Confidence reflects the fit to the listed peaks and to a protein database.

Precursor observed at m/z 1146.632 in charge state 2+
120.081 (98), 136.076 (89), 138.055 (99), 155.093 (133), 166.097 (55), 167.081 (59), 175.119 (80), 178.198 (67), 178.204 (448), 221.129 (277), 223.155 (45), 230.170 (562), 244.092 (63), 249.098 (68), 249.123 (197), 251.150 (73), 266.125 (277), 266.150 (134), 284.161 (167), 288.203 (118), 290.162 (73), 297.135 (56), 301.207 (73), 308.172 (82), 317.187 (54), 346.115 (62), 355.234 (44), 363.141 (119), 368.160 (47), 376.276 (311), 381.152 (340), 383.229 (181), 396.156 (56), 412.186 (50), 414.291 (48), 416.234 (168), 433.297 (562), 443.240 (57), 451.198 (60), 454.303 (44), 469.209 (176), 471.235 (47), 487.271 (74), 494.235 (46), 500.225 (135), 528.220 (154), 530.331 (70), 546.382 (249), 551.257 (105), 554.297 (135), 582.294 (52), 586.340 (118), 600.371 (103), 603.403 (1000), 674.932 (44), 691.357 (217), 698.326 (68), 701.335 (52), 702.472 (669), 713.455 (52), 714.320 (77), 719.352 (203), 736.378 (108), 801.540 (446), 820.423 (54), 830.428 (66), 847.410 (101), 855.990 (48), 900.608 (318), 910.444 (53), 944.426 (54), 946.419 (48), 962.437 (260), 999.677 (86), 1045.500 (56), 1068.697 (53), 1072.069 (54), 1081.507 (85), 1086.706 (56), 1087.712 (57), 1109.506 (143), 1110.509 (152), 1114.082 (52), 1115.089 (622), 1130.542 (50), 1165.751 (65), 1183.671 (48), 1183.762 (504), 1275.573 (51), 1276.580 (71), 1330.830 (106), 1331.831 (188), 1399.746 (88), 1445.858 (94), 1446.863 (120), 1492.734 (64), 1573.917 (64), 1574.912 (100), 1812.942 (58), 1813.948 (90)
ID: TFYGLHQDFPSVVVVGLGK[TMT6plex]
Certainty: very high, 99%
PTMs: a TMT 6/10/11-plex tag on K19; Calculated mass: 2291.2517 Da; From protein: Cytosol aminopeptidase (Lap3, Q9CPY7); Species: Mus musculus; Neutral mass: 2291.249 Da; Order taken from the database: T1-F2
Fragment annotation:
* 120.081 = immonium F
* 136.076 = immonium Y
* 221.129 = a2
* 223.155 = internal LH-CO
* 230.170 = whole tag
* 244.092 = internal QD
* 249.123 = b2
* 251.150 = internal LH
* 266.125 = internal HQ
* 266.150 = internal PSV-H2O
* 284.161 = internal PSV
* 308.172 = internal GLH
* 355.234 = internal VVVG
* 368.160 = internal FYG
* 376.276 = y1
* 381.152 = internal HQD
* 383.229 = internal PSVV
* 412.186 = b3
* 433.297 = y2
* 451.198 = b4-H2O
* 469.209 = b4
* 471.235 = internal YGLH
* 494.235 = internal LHQD
* 528.220 = internal HQDF
* 546.382 = y3
* 554.297 = a5
* 582.294 = b5
* 603.403 = y4
* 691.357 = a6
* 701.335 = b6-H2O
* 702.472 = y5
* 719.352 = b6
* 801.540 = y6
* 847.410 = b7
* 855.990 = y14^2
* 900.608 = y7
* 944.426 = b8-H2O
* 962.437 = b8
* 999.677 = y8
* 1068.697 = y9-H2O
* 1081.507 = a9
* 1086.706 = y9
* 1087.712 = y9 13C
* 1109.506 = b9
* 1110.509 = b9 13C
* 1165.751 = y10-H2O
* 1183.762 = y10
* 1275.573 = b11-H2O
* 1276.580 = b11-H2O 13C
* 1330.830 = y11
* 1445.858 = y12
* 1446.863 = y12 13C
* 1573.917 = y13
* 1574.912 = y13 13C

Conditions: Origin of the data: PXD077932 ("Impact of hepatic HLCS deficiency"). The biological material was derived from Mus musculus. The sample: run type: fraction series; material: liver; genotype: Hlcs floxed; time: 24 h fasted; tmt mix: eGFP-injected control and iCre-injected Hlcs liver knockout; fraction: 9. For digestion, trypsin was used. MS/MS on Orbitrap Fusion Lumos, fragmentation by HCD.